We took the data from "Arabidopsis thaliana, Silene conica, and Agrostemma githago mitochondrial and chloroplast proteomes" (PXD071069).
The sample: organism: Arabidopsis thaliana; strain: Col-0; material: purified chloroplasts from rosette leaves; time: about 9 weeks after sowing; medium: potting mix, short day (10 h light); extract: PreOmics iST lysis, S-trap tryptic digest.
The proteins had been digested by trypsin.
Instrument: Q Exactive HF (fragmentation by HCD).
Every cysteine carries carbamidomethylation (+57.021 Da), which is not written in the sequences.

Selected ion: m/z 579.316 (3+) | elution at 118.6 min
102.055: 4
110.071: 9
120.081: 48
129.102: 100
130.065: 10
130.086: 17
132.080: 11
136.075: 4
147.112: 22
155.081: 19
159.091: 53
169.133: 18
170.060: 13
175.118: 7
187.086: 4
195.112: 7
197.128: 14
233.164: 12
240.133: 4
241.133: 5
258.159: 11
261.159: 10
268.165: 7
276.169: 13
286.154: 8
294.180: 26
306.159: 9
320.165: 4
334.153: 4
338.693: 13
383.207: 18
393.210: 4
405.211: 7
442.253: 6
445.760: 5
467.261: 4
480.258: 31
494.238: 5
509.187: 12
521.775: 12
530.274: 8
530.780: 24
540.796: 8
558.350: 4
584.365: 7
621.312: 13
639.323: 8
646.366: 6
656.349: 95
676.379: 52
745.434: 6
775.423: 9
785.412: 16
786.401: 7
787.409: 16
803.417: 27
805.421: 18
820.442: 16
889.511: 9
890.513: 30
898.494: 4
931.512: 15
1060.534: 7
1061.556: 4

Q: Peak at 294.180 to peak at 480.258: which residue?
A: With a residue mass of 186.079, tryptophan (W) matches the gap of 186.078.

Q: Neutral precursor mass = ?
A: Result 1734.926 Da; calc: (m/z − 1.00728) × 3.

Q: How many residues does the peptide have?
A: Number of residues: 13.

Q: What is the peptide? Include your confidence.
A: WVRVDFKEPVWFK
ID confidence: 0.99
Alternatives: none found

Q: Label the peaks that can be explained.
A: 102.055 (imm(E)), 120.081 (imm(F)), 129.102 (y1-H2O), 130.086 (y1-NH3), 147.112 (y1), 159.091 (imm(W)), 169.133 (int(PV-CO)), 197.128 (int(PV)), 258.159 (a2), 276.169 (y2-H2O), 286.154 (b2), 294.180 (y2), 306.159 (int(WF-CO)), 320.165 (b5-NH3++), 334.153 (int(WF)), 338.693 (y5++), 383.207 (int(PVW)), 393.210 (b6-H2O++), 405.211 (int(FKE)), 442.253 (b3), 467.261 (y7++), 480.258 (y3), 521.775 (b8-H2O++), 530.274 (int(PVWF)), 530.780 (b8++), 540.796 (y8++), 639.323 (b5-NH3), 656.349 (b5), 676.379 (y5), 775.423 (y12++), 785.412 (b6-H2O), 787.409 (y6-H2O), 803.417 (b6), 805.421 (y6), 931.512 (b7)

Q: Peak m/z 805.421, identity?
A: m/z 805.421 is y6: the last 6 residues (EPVWFK), charge 1+.

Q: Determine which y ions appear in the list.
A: y1, y2, y3, y5, y6, y7, y8 and y12.